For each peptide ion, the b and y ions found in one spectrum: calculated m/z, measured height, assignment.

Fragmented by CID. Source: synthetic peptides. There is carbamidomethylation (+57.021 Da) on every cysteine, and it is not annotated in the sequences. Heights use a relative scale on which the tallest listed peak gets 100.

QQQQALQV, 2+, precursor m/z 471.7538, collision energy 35
246.1448 : 52.1 "y2";
257.1244 : 4.2 "b2";
359.2289 : 16.7 "y3";
385.1830 : 12.5 "b3";
430.2660 : 4.2 "y4";
513.2416 : 6.2 "b4";
558.3246 : 4.2 "y5";
584.2787 : 58.3 "b5";
697.3628 : 100.0 "b6";
825.4213 : 12.5 "b7"

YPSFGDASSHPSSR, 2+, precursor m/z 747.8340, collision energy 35
261.1234 : 5.0 "b2";
262.1510 : 2.0 "y2";
348.1554 : 5.0 "b3";
349.1830 : 4.0 "y3";
414.7016 : 5.0 "y8^2+";
446.2358 : 97.0 "y4";
472.2150 : 2.0 "y9^2+";
495.2238 : 5.0 "b4";
500.7258 : 9.0 "y10^2+";
552.2453 : 2.0 "b5";
574.2599 : 24.0 "y11^2+";
583.2947 : 28.0 "y5";
617.7760 : 78.0 "y12^2+";
666.3024 : 100.0 "y13^2+";
667.2722 : 38.0 "b6";
670.3267 : 27.0 "y6";
757.3588 : 35.0 "y7";
825.3414 : 3.0 "b8";
828.3959 : 71.0 "y8";
912.3734 : 3.0 "b9";
943.4228 : 21.0 "y9";
1000.4443 : 70.0 "y10";
1049.4323 : 68.0 "b10";
1146.4851 : 3.0 "b11";
1147.5127 : 29.0 "y11";
1233.5171 : 1.0 "b12";
1234.5447 : 44.0 "y12";
1320.5491 : 3.0 "b13";
1331.5974 : 2.0 "y13"

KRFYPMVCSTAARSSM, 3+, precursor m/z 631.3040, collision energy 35
237.0903 : 3.4 "y2";
240.6154 : 2.3 "y4^2+";
285.2033 : 1.1 "b2";
298.1712 : 1.1 "b4^2+";
311.6525 : 3.4 "y6^2+";
324.1224 : 2.3 "y3";
346.6976 : 1.1 "b5^2+";
362.1763 : 3.4 "y7^2+";
405.6924 : 3.4 "y8^2+";
412.2178 : 12.6 "b6^2+";
432.2718 : 2.3 "b3";
461.7520 : 55.2 "b7^2+";
480.2235 : 14.9 "y4";
485.7077 : 25.3 "y9^2+";
535.2419 : 11.5 "y10^2+";
541.7673 : 36.8 "b8^2+";
551.2606 : 59.8 "y5";
585.2833 : 32.2 "b9^2+";
595.3351 : 64.4 "b4";
600.7621 : 18.4 "y11^2+";
622.2977 : 100.0 "y6";
649.2885 : 12.6 "y12^2+";
671.3257 : 42.5 "b11^2+";
692.3879 : 3.4 "b5";
706.8443 : 10.3 "b12^2+";
723.3454 : 42.5 "y7";
730.8202 : 2.3 "y13^2+";
784.8948 : 13.8 "b13^2+";
804.3544 : 4.6 "y14^2+";
810.3774 : 68.9 "y8";
823.4283 : 20.7 "b6";
828.4109 : 17.2 "b14^2+";
871.9269 : 21.8 "b15^2+";
882.4049 : 13.8 "y15^2+";
922.4968 : 28.7 "b7";
970.4081 : 48.3 "y9";
1069.4764 : 5.7 "y10";
1082.5273 : 1.1 "b8"

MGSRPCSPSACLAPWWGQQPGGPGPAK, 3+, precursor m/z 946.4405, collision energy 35
345.1465 : 1.0 "b6^2+";
432.2024 : 2.0 "b4";
469.2769 : 5.0 "y5";
516.2235 : 1.0 "b10^2+";
526.2984 : 4.0 "y6";
529.2551 : 1.0 "b5";
583.3198 : 2.0 "y7";
590.2989 : 5.0 "y12^2+";
596.2388 : 4.0 "b11^2+";
652.7808 : 10.0 "b12^2+";
680.3726 : 70.0 "y8";
683.3386 : 2.0 "y13^2+";
688.2994 : 44.0 "b13^2+";
689.2858 : 17.0 "b6";
731.8649 : 100.0 "y14^2+";
736.8258 : 2.0 "b14^2+";
767.3835 : 14.0 "y15^2+";
776.3178 : 3.0 "b7";
808.4312 : 8.0 "y9";
823.9255 : 1.0 "y16^2+";
829.8654 : 14.0 "b15^2+";
873.3705 : 2.0 "b8";
903.9409 : 3.0 "y17^2+";
922.9051 : 36.0 "b16^2+";
936.4897 : 3.0 "y10";
960.4026 : 2.0 "b9";
993.5112 : 37.0 "y11";
1015.4451 : 14.0 "b18^2+";
1031.4397 : 8.0 "b10";
1079.4744 : 66.0 "b19^2+";
1179.5906 : 13.0 "y12";
1191.4703 : 3.0 "b11";
1203.5596 : 2.0 "y23^2+";
1304.5544 : 6.0 "b12";
1346.1044 : 2.0 "b26^2+";
1365.6698 : 2.0 "y13";
1375.5916 : 38.0 "b13";
1462.7227 : 32.0 "y14";
1533.7598 : 3.0 "y15";
1658.7236 : 2.0 "b15"

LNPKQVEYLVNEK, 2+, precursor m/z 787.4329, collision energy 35
390.1983 : 5.0 "y3";
453.2820 : 3.0 "b4";
489.2667 : 4.0 "y4";
497.2662 : 4.0 "y8^2+";
581.3406 : 4.0 "b5";
592.8373 : 6.0 "b10^2+";
602.3508 : 3.0 "y5";
625.3430 : 3.0 "y10^2+";
673.8694 : 100.0 "y11^2+";
680.4090 : 3.0 "b6";
714.3801 : 2.0 "b12^2+";
730.8908 : 5.0 "y12^2+";
765.4141 : 18.0 "y6";
809.4516 : 2.0 "b7";
894.4567 : 8.0 "y7";
972.5149 : 2.0 "b8";
993.5251 : 11.0 "y8";
1085.5990 : 2.0 "b9";
1121.5837 : 16.0 "y9";
1184.6674 : 3.0 "b10";
1249.6787 : 1.0 "y10";
1298.7103 : 1.0 "b11";
1346.7314 : 7.0 "y11";
1427.7529 : 2.0 "b12"

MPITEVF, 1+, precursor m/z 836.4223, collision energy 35
265.1547 : 2.0 "y2";
342.1846 : 12.0 "b3";
443.2323 : 11.0 "b4";
495.2449 : 5.0 "y4";
572.2748 : 37.0 "b5";
608.3290 : 2.0 "y5";
671.3433 : 100.0 "b6";
705.3818 : 7.0 "y6"

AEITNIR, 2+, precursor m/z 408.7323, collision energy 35
175.1190 : 2.0 "y1";
201.0870 : 47.0 "b2";
288.2030 : 6.0 "y2";
308.6925 : 12.0 "y5^2+";
314.1711 : 17.0 "b3";
373.2138 : 4.0 "y6^2+";
402.2459 : 12.0 "y3";
415.2187 : 2.0 "b4";
503.2936 : 46.0 "y4";
529.2617 : 3.0 "b5";
616.3777 : 100.0 "y5";
642.3457 : 2.0 "b6"

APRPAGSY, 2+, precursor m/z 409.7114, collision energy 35
169.0972 : 3.0 "b2";
182.0812 : 63.0 "y1";
269.1132 : 21.0 "y2";
319.1745 : 18.0 "b7^2+";
325.1983 : 28.0 "b3";
326.1347 : 10.0 "y3";
374.1928 : 34.0 "y7^2+";
397.1718 : 1.0 "y4";
493.2881 : 16.0 "b5";
494.2245 : 31.0 "y5";
550.3096 : 29.0 "b6";
637.3416 : 100.0 "b7";
650.3256 : 11.0 "y6";
747.3784 : 3.0 "y7"